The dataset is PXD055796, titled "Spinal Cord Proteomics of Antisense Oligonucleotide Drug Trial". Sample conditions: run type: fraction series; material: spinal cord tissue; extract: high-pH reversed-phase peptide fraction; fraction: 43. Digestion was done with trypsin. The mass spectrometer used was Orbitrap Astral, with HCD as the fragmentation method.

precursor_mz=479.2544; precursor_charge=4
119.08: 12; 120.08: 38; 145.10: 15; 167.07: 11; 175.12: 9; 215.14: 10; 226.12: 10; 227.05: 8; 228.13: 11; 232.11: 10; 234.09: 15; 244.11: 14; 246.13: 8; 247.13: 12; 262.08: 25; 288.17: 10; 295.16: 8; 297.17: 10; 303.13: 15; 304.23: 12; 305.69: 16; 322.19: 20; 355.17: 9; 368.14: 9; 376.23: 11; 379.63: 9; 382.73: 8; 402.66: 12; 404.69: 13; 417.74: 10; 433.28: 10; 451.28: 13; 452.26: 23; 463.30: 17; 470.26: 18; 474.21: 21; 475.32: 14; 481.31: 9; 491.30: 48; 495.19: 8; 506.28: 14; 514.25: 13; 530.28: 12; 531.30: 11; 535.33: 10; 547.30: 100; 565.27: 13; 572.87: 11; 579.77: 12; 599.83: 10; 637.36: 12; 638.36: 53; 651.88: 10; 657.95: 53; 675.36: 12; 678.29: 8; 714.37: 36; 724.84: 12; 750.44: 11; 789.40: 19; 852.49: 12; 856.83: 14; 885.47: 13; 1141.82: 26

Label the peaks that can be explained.
* 175.12 = y1
* 322.19 = y2
* 547.30 = y4
* 675.36 = y5
* 789.40 = y6
* 491.30 = b1
* 638.36 = b2
* 852.49 = b4
* 530.28 = y4-NH3
* 885.47 = y7-NH3
* 463.30 = a1
* 120.08 = immonium F

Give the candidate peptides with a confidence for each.
(+304.21)-WFLTC(+57.02)INQPQFR
Probability: 99%
Also possible: n/a

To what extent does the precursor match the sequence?
The expected m/z is 479.2558, making the error -3.0 ppm.